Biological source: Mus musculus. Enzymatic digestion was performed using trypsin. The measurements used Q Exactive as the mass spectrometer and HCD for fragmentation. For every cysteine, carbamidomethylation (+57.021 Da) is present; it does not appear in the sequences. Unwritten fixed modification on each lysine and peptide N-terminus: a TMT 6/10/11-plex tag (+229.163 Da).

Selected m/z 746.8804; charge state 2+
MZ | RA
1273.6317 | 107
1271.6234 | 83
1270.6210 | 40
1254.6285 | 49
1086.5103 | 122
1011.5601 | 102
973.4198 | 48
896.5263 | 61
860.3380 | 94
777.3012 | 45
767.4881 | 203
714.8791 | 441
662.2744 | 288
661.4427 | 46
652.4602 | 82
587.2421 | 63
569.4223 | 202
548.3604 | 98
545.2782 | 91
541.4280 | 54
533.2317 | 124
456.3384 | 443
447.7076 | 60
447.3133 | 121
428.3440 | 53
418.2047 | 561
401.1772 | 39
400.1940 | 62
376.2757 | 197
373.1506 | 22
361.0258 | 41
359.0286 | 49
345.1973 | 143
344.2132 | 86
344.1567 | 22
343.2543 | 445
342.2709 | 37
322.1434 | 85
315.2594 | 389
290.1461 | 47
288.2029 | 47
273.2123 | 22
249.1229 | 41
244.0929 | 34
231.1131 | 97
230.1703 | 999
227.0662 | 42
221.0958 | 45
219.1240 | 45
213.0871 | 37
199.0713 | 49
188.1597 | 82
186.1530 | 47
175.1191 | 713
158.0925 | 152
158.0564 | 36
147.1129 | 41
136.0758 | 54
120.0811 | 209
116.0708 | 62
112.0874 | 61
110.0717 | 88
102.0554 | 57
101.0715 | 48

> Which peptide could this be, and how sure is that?
ILLM(ox)DEDQDR
P(correct): 0.99

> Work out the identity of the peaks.
101.07 (immonium Q), 102.06 (immonium E), 112.09 (immonium R-NH3), 158.09 (y_1-NH3), 175.12 (y_1), 230.17 (whole tag), 244.09 (internal-DQ), 290.15 (y_2), 315.26 (a_1), 343.25 (b_1), 400.19 (y_3-H2O), 401.18 (y_3-NH3), 418.20 (y_3), 428.34 (a_2), 456.34 (b_2), 533.23 (y_4), 541.43 (a_3), 569.42 (b_3), 652.46 (b_4-CH4SO), 662.27 (y_5), 714.88 (precursor-CH4SO 2+), 767.49 (b_5-CH4SO), 777.30 (y_6), 860.34 (y_7-CH4SO), 896.53 (b_6-CH4SO), 973.42 (y_8-CH4SO), 1011.56 (b_7-CH4SO), 1086.51 (y_9-CH4SO)